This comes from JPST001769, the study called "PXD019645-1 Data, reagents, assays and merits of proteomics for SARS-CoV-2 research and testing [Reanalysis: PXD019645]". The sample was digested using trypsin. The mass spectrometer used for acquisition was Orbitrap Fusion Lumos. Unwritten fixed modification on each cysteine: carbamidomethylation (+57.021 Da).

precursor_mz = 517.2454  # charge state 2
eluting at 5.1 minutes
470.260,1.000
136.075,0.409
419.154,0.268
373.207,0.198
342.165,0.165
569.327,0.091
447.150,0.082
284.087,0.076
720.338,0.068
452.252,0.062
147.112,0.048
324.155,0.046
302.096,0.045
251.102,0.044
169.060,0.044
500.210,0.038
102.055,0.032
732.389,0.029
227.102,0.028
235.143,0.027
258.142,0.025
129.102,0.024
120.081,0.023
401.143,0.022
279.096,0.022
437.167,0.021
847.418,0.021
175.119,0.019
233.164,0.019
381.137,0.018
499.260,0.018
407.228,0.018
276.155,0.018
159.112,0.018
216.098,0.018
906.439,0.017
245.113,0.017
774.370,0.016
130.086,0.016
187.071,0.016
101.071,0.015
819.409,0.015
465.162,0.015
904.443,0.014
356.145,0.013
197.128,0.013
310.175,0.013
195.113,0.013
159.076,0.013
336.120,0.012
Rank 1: EGDYVPPEK (confident)
PTMs: none
Share of listed intensity explained: 74%
Backbone bonds with an ion: 8 of 8
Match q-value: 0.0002
Assignments: 147.112 [y1+] | 276.155 [y2+] | 373.207 [y3+] | 470.260 [y4+] | 569.327 [y5+] | 732.389 [y6+] | 847.418 [y7+] | 904.443 [y8+] | 187.071 [b2+] | 302.096 [b3+] | 465.162 [b4+] | 129.102 [y1-H2O+] | 130.086 [y1-NH3+] | 258.142 [y2-H2O+] | 452.252 [y4-H2O+] | 169.060 [b2-H2O+] | 284.087 [b3-H2O+] | 447.150 [b4-H2O+] | 102.055 [a1+] | 159.076 [a2+] | 437.167 [a4+] | 195.113 [int PP] | 197.128 [int VP] | 227.102 [int PE] | 251.102 [int DY-CO] | 279.096 [int DY] | 324.155 [int PPE] | 336.120 [int GDY] | 136.075 [imm(Y)]